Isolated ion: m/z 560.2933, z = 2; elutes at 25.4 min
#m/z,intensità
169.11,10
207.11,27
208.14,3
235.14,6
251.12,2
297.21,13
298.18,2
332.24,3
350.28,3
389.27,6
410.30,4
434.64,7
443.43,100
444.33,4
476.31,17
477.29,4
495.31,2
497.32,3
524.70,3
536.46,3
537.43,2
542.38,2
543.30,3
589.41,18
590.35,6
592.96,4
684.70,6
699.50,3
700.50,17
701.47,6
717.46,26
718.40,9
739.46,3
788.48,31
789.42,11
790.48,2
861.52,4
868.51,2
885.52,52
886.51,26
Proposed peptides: {"AYPAQLSGGQK": 0.99}
Calculated monoisotopic mass: 1118.5720 Da | Mass error: +0.0 ppm | Intensity explained: 81% | Backbone bonds with an ion: 6 of 10 | Stretches of unproven order: A1-Y2, G8-K11
Annotation: 443.43 -> y9^2+ | 885.52 -> y9 | 788.48 -> y8 | 207.11 -> a2 | 717.46 -> y7 | 886.51 -> y9 isotope | 589.41 -> y6 | 476.31 -> y5 | 700.50 -> y7-17 | 789.42 -> y8 isotope | 718.40 -> y7 isotope | 389.27 -> y4 | 235.14 -> b2 | 701.47 -> y7-17 isotope | 590.35 -> y6 isotope | 477.29 -> y5 isotope | 699.50 -> y7-18 | 868.51 -> y9-17

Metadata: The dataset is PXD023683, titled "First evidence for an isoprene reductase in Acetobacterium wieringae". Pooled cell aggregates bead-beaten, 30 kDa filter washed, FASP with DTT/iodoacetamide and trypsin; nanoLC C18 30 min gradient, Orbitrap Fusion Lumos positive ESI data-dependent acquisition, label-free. The sample: organism: enrichment culture (Acetobacterium wieringae and Comamonas sp.); material: cells; medium: H2/bicarbonate minimal medium; treatment: no isoprene; time: 10 days. Proteolysis was carried out with trypsin. MS/MS on Orbitrap Fusion Lumos, fragmentation by HCD. Low-resolution MS/MS; allow 0.5 m/z on fragment masses.